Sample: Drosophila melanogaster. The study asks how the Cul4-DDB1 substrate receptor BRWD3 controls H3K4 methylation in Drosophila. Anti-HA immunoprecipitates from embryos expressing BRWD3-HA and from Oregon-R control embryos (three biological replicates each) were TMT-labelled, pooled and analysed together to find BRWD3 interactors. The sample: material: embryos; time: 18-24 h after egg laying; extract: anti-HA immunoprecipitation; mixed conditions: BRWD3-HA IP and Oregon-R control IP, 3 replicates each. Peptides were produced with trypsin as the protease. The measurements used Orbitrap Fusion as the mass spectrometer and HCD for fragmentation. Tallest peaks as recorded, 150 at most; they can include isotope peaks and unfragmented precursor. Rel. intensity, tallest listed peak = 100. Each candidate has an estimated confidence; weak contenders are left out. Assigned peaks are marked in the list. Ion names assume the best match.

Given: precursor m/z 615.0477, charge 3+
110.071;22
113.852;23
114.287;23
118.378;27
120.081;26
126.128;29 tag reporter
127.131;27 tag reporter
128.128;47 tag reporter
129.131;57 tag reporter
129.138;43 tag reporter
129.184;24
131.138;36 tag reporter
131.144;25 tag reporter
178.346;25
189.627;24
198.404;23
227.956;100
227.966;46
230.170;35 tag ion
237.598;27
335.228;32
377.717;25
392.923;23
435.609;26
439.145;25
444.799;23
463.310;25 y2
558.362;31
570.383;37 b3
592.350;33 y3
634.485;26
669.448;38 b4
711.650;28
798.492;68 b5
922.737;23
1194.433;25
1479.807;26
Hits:
#1 [TMT6plex]-NLLVEVQLLESK[TMT6plex] (90%)
Molecular formula: C78[13C]8H149N17[15N]2O24 | Calculated monoisotopic mass: 1842.1232 Da | Mass error: -1.0 ppm | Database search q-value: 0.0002 | Protein's organism: Drosophila melanogaster | Neutral mass: 1842.121 Da